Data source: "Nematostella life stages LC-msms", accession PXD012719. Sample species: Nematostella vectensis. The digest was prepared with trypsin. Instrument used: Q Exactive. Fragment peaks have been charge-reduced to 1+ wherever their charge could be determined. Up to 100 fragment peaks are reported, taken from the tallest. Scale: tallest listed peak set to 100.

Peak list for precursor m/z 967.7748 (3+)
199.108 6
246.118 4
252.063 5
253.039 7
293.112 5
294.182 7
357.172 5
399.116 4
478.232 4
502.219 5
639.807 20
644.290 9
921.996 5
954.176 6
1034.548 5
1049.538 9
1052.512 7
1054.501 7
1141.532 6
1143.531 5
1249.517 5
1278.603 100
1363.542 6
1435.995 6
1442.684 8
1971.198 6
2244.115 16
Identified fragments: 478.232 (y4), 1052.512 (y9), 1278.603 (y11 +PE), 639.807 (y11(2+)), 644.290 (b7), 1249.517 (b12), 1363.542 (b13 +N), 293.112 (internal EY)
Plausible peptides:
#1 AADSLADPSEYENLFPEFQEAVMAEK (60%)